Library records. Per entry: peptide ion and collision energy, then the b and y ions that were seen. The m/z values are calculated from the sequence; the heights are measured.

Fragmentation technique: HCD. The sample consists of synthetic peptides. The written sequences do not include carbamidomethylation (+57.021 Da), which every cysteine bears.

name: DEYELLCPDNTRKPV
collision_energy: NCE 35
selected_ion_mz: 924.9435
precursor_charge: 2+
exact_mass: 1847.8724
mzs: [215.139,245.077,343.234,408.140,463.756,499.335,537.183,543.772,600.383,650.267,714.426,721.377,763.351,802.909,829.453,926.505,1086.536,1199.620,1312.704,1441.747]
intensities: [23.0,65.0,3.0,43.0,4.0,5.0,58.0,10.0,7.0,19.0,35.0,3.0,4.0,1.0,7.0,100.0,66.0,36.0,12.0,3.0]
ann: ["y2","b2","y3","b3","y8^2","y4","b4","y9^2","y5","b5","y6","y12^2","b6","y13^2","y7","y8","y9","y10","y11","y12"]

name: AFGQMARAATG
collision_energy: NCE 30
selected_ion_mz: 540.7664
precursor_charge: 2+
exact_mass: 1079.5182
mzs: [177.087,219.113,276.134,381.689,403.203,404.193,417.208,452.727,475.262,503.250,505.248,546.299,677.340,762.372,805.398,833.409,862.420,904.446]
intensities: [24.0,36.0,7.0,4.0,5.0,4.0,5.0,2.0,10.0,3.0,4.0,34.0,54.0,4.0,14.0,9.0,100.0,19.0]
ann: ["y2","b2","b3","b7^2","y8^2","b4","b8^2","b9^2","y5","b10^2","y10^2","y6","y7","b7","y8","b8","y9","b9"]

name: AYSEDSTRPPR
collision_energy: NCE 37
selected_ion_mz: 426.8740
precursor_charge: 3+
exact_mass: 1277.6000
mzs: [175.119,235.108,263.166,272.172,313.690,357.206,369.224,414.720,479.241,522.757,604.289,713.405,828.432]
intensities: [28.0,6.0,2.0,4.0,3.0,57.0,43.0,22.0,12.0,100.0,21.0,1.0,1.0]
ann: ["y1","b2","y4^2","y2","y5^2","y6^2","y3","y7^2","y8^2","y9^2","y10^2","y6","y7"]

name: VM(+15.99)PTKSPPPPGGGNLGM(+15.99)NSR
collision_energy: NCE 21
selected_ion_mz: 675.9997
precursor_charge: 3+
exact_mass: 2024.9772
mzs: [247.111,427.726,476.252,524.778,538.251,553.289,580.251,586.777,635.304,660.339,667.332,683.830,693.335,723.874,727.346,854.444,882.924,890.444,921.421,978.442,1075.495,1172.548]
intensities: [35.0,7.0,15.0,2.0,1.0,1.0,7.0,6.0,3.0,3.0,3.0,9.0,2.0,6.0,1.0,1.0,2.0,100.0,1.0,3.0,13.0,3.0]
ann: ["b2","b8^2","b9^2","b10^2","y11^2","b11^2","y5","y12^2","y13^2","b6","b14^2","y14^2","y6","b15^2","y15^2","b8","b18^2","y18^2","y9","y10","y11","y12"]

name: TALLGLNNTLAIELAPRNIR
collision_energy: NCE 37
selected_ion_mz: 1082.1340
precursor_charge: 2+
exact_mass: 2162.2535
mzs: [173.092,175.119,286.176,288.203,402.246,456.282,569.366,655.400,726.437,740.933,839.521,854.497,939.550,968.564,1082.620,1152.685,1594.902]
intensities: [12.0,11.0,11.0,2.0,3.0,4.0,3.0,6.0,3.0,2.0,4.0,2.0,2.0,3.0,100.0,4.0,3.0]
ann: ["b2","y1","b3","y2","y3","b5","b6","y5","y6","y13^2","y7","y15^2","y17^2","y8","b11","y10","y14"]

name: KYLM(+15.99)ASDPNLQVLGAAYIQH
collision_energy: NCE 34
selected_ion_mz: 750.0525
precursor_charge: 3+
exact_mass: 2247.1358
mzs: [156.077,284.135,397.219,518.742,552.285,560.283,575.284,623.322,631.320,639.313,688.848,702.357,710.354,759.378,825.381,872.462,922.434,971.531,1036.477,1149.561,1277.620]
intensities: [100.0,13.0,11.0,6.0,5.0,10.0,9.0,4.0,7.0,4.0,2.0,7.0,4.0,24.0,26.0,14.0,4.0,5.0,25.0,7.0,3.0]
ann: ["y1","y2","y3","b9^2","b4","y4","b10^2","b5","y5","b11^2","b12^2","y6","b6","y7","b7","y8","b8","y9","b9","b10","b11"]

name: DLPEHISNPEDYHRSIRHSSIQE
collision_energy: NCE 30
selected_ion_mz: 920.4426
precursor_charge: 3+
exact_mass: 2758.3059
mzs: [229.118,592.273,705.357,756.887,814.400,856.427,927.448,984.470,1027.986,1084.528,1153.057,1217.578,1266.105]
intensities: [8.3,12.5,8.3,41.7,12.5,8.3,29.2,16.7,100.0,58.4,25.0,12.5,16.7]
ann: ["b2","b5","b6","y12^2","y13^2","y7","y15^2","y16^2","y17^2","y18^2","y19^2","y20^2","y21^2"]

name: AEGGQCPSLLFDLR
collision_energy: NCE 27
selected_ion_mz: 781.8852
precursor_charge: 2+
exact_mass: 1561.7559
mzs: [175.119,201.087,258.108,288.203,315.130,403.230,443.188,480.779,550.298,560.795,603.219,624.824,663.382,681.845,746.367,776.466,787.304,863.499,900.388,960.551,1013.472,1120.582,1160.541,1248.641,1275.567,1305.662,1362.683]
intensities: [5.0,8.0,3.0,22.0,3.0,10.0,11.0,2.0,16.0,9.0,14.0,3.0,16.0,9.0,2.0,5.0,1.0,6.0,4.0,100.0,3.0,40.0,2.0,3.0,2.0,2.0,7.0]
ann: ["y1","b2","b3","y2","b4","y3","b5","y8^2","y4","y9^2","b6","y10^2","y5","y12^2","y13^2","y6","b8","y7","b9","y8","b10","y9","b11","y10","b12","y11","y12"]

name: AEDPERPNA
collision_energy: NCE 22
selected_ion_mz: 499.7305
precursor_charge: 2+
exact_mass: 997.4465
mzs: [201.087,301.151,316.114,342.177,399.691,413.167,455.207,457.252,464.212,542.209,586.294,683.347,698.310,798.374,909.406,927.417]
intensities: [65.0,15.0,60.0,32.0,49.0,1.0,5.0,5.0,5.0,1.0,6.0,100.0,14.0,97.0,1.0,1.0]
ann: ["b2","y3","b3","y6^2","y7^2","b4","b8^2","y4","y8^2","b5","y5","y6","b6","y7","b8","y8"]

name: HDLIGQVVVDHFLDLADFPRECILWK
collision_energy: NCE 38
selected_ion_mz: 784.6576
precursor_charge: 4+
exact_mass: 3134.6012
mzs: [147.113,240.134,253.093,332.674,333.192,366.177,382.208,431.743,446.276,479.261,481.277,530.275,536.283,607.320,624.832,664.341,680.854,682.345,711.365,719.391,737.396,763.410,774.406,794.910,831.919,848.433,851.452,859.757,862.478,888.461,944.484,961.547,961.995,1030.525,1066.544,1076.573,1101.587,1248.656,1363.683,1434.720,1547.804,1662.831,1775.915]
intensities: [26.0,3.0,100.0,2.0,30.0,39.0,3.0,2.0,5.0,22.0,1.0,2.0,9.0,9.0,7.0,32.0,4.0,1.0,2.0,2.0,2.0,24.0,2.0,8.0,1.0,1.0,3.0,2.0,11.0,9.0,2.0,5.0,3.0,3.0,1.0,13.0,7.0,9.0,4.0,3.0,3.0,2.0,3.0]
ann: ["y1","b4^2","b2","b6^2","y2","b3","b7^2","b8^2","y3","b4","b9^2","b14^3","b5","b11^2","y9^2","b6","b12^2","y10^2","b19^3","y5","b13^2","b7","y12^2","b14^2","y13^2","y6","b15^2","b22^3","b8","y14^2","b17^2","b9","y15^2","y16^2","b19^2","b10","y8","y9","y10","y11","y12","y13","y14"]

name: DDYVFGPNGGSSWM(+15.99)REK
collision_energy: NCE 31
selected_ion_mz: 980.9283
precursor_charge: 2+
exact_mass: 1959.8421
mzs: [147.113,231.061,394.124,432.257,493.193,579.292,632.791,640.261,661.301,734.836,765.371,784.370,852.403,865.901,923.415,939.435,996.457,1053.478,1167.521,1264.574,1321.595,1468.664]
intensities: [6.0,10.0,100.0,5.0,25.0,6.0,19.0,4.0,30.0,30.0,4.0,8.0,5.0,8.0,5.0,8.0,9.0,10.0,4.0,21.0,32.0,23.0]
ann: ["y1","b2","b3","y3","b4","y4","y11^2","b5","y12^2","y13^2","y5","y14^2","y6","y15^2","y16^2","y7","y8","y9","y10","y11","y12","y13"]